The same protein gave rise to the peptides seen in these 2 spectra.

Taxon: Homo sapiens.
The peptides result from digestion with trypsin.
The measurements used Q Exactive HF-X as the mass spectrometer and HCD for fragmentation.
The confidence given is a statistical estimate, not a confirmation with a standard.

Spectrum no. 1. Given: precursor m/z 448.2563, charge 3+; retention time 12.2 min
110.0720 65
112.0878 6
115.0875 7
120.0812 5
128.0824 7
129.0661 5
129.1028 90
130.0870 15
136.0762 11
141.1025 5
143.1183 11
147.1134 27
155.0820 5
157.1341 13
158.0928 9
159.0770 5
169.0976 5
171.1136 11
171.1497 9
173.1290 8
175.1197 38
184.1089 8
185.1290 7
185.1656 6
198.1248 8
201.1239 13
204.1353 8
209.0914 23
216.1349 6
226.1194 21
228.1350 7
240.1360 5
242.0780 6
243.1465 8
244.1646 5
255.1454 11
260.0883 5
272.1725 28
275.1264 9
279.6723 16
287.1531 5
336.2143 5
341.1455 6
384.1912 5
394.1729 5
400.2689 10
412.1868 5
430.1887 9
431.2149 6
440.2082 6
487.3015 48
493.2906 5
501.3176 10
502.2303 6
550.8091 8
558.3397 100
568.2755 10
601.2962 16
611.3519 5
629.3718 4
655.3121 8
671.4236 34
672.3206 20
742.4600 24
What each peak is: 175.1197 y1, 272.1725 y2, 400.2689 y3, 487.3015 y4, 558.3397 y5, 279.6723 y5^2, 671.4236 y6, 336.2143 y6^2, 742.4600 y7, 493.2906 y10^2, 550.8091 y11^2, 243.1465 b2, 502.2303 b5, 601.2962 b6, 158.0928 y1-NH3, 255.1454 y2-NH3, 226.1194 b2-NH3, 341.1455 b3-NH3, 655.3121 b7-NH3, 143.1183 internal VA-CO, 157.1341 internal AI-CO, 159.0770 internal AS, 171.1136 internal VA, 185.1290 internal AI, 198.1248 internal SK-H2O, 216.1349 internal SK, 242.0780 internal DGS-H2O, 260.0883 internal DGS, 112.0878 immonium R-NH3
Best hit: NKDGSVAIASKPR (98%)

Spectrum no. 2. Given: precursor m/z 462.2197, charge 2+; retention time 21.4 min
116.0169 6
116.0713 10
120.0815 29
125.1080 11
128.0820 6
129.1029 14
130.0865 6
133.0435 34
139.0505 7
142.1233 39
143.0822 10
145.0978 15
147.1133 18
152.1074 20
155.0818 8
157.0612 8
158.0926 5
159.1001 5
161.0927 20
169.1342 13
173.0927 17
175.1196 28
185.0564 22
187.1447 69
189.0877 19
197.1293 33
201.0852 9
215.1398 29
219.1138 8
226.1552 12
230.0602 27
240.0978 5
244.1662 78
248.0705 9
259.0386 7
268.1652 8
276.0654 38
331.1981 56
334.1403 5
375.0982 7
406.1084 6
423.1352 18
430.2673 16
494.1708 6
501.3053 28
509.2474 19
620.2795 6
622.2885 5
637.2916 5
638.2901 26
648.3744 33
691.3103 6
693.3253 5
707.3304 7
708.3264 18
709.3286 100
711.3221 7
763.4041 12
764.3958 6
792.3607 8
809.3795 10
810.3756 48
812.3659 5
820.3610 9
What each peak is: 147.1133 y1, 244.1662 y2, 331.1981 y3, 430.2673 y4, 501.3053 y5, 648.3744 y6, 763.4041 y7, 276.0654 b2, 423.1352 b3, 494.1708 b4, 129.1029 y1-H2O, 130.0865 y1-NH3, 226.1552 y2-H2O, 133.0435 a1, 248.0705 a2, 334.1403 internal DFA, 120.0815 immonium F
Best hit: C(cam)DFAVSPK (99%)

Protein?
Succinyl-CoA:3-ketoacid coenzyme A transferase 1, mitochondrial (OXCT1, P55809).

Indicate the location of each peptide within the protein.
NKDGSVAIASKPR (175-187), CDFAVSPK (504-511).

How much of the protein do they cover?
21 out of 520 residues (4%).